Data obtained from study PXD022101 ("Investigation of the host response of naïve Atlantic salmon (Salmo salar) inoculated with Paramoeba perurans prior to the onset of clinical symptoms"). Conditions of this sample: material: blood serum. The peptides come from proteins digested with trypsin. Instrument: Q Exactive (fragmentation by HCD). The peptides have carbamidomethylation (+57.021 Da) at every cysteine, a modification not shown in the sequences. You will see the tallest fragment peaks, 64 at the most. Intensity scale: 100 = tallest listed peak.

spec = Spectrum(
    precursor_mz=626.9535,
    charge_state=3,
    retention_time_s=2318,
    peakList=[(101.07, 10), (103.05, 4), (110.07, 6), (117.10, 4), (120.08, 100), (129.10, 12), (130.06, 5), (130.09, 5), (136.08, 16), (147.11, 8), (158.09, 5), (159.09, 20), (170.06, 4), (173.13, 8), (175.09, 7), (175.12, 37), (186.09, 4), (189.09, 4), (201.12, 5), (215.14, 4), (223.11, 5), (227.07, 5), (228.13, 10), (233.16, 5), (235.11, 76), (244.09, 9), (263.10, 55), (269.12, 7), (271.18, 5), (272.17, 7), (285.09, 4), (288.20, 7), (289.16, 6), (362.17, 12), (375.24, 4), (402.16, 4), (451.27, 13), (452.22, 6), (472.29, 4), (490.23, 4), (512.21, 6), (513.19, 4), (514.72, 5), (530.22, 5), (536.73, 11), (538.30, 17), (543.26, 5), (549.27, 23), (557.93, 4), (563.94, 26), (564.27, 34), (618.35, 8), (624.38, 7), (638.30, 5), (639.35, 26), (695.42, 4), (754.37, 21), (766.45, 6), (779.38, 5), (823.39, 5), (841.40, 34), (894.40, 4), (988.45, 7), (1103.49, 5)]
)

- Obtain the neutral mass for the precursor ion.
  1877.839 Da, found by subtracting 1.00728 from the m/z and multiplying the difference by 3.

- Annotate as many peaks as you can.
  175.12: y1, 288.20: y2, 451.27: y3, 538.30: y4, 639.35: y5, 754.37: y6, 841.40: y7, 1103.49: y9, 263.10: b2, 362.17: b3, 490.23: b4, 158.09: y1-NH3, 271.18: y2-NH3, 823.39: y7-H2O, 530.22: b5-NH3, 235.11: a2, 186.09: QG internal, 189.09: TS internal, 228.13: VQ internal, 244.09: QD internal, 402.16: GTQD internal, 101.07: imm Q, 120.08: imm F, 136.08: imm Y

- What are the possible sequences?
  DFVQGTQDFSDTSYIR
Chance of being right: 0.99

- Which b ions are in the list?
  b2, b3 and b4.

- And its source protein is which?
  Angiotensinogen (ANGT, B5X4A7), residues 194 to 209.